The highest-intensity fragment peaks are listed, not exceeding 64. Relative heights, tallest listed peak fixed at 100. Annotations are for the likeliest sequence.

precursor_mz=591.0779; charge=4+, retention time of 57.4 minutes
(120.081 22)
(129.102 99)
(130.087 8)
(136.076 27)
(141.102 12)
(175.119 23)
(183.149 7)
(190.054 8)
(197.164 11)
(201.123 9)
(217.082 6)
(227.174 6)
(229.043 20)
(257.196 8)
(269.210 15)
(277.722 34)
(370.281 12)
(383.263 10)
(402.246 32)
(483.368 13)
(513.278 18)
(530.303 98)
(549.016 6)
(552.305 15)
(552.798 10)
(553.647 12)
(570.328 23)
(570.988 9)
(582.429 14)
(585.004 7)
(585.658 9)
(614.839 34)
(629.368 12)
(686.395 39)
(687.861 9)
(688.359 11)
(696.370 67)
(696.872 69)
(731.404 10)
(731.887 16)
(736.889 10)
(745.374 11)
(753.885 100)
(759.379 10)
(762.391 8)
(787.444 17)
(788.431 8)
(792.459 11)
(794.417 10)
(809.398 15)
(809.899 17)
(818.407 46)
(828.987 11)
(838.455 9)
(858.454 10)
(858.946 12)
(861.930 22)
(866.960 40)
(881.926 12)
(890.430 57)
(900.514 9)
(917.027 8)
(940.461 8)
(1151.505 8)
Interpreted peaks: y1+ = 175.119, y3+ = 402.246, y4+ = 530.303, y5+ = 629.368, y6+ = 686.395, y7+ = 787.444, y8+ = 900.514, y11++ = 614.839, y12++ = 696.370, y13++ = 753.885, y14++ = 818.407, y15++ = 861.930, y16++ = 890.430, b2+ = 257.196, b2++ = 129.102, b3+ = 370.281, b4+ = 483.368, b5+ = 582.429, b15++ = 838.455, b16++ = 866.960, y4-NH3+ = 513.278, y12-NH3++ = 687.861, y13-NH3++ = 745.374, y14-H2O++ = 809.398, y14-NH3++ = 809.899, y16-NH3++ = 881.926, b16-NH3++ = 858.454, int SE = 217.082, int LL = 227.174, int LLVG = 383.263, imm. Y = 136.076, y12-NH3++ isotope = 688.359, y12++ isotope = 696.872
Putative peptide: KKLLVGSEDYGRDLTGVQNLR
Chance of being right: 0.99
Alternatives: none found
Modifications: none; Calculated monoisotopic mass: 2360.2812 Da; Precursor mass error: +0.5 ppm; Share of listed intensity explained: 73%; Cleavages seen: 16 of 20; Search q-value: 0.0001; Protein's organism: Homo sapiens; Neutral mass: 2360.282 Da; Residues whose order the peaks leave open: G11-D13, N19-L20

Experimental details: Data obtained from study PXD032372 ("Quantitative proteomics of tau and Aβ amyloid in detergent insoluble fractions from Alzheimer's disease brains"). Biological source: Homo sapiens. Sample conditions: material: frontal cortex; clinical group: Alzheimer's disease. Enzymatic digestion was performed using Lys-N. MS instrument: Orbitrap Eclipse | fragmentation: HCD.